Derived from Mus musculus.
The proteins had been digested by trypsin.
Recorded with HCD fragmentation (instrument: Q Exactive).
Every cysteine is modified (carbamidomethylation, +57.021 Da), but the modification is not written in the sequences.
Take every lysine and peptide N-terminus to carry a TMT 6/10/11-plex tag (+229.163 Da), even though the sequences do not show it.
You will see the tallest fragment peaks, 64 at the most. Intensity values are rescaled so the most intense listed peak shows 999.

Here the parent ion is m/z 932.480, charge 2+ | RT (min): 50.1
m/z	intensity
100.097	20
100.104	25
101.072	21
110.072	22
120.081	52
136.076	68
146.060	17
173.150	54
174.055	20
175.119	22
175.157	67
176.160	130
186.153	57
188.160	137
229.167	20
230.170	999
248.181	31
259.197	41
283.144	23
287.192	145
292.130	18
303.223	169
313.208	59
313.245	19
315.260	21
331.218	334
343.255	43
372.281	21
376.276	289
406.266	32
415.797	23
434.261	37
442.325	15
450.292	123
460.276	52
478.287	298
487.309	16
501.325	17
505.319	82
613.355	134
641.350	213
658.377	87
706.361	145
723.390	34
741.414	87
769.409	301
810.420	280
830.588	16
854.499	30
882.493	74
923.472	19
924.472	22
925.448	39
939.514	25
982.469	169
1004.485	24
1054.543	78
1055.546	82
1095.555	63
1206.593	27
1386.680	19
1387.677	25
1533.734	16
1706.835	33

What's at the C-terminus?
Lysine, symbol K.

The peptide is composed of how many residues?
Its length is 11 residues.

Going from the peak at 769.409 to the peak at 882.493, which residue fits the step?
The difference is 113.084, which corresponds to leucine or isoleucine (L/I), residue mass 113.084.

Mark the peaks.
376.276 y1, 505.319 y2, 723.390 y3, 810.420 y4, 925.448 y5, 982.469 y6, 1095.555 y7, 1386.680 y9, 1533.734 y10, 331.218 b1, 478.287 b2, 641.350 b3, 769.409 b4, 882.493 b5, 939.514 b6, 1054.543 b7, 487.309 y2-18, 706.361 y3-17, 1206.593 y8-17, 460.276 b2-18, 303.223 a1, 450.292 a2, 613.355 a3, 741.414 a4, 854.499 a5, 923.472 p-18(2+), 292.130 internal-YQ, 101.072 immonium Q, 120.081 immonium F, 136.076 immonium Y, 230.170 whole tag, 1055.546 b7 isotope, 1387.677 y9 isotope

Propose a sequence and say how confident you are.
TFYQIGDSW(diox)EK
Posterior probability: 90%

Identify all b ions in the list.
b1, b2, b3, b4, b5, b6 and b7.

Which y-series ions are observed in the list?
y1, y2, y3, y4, y5, y6, y7, y9 and y10.

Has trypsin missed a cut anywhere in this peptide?
No, none.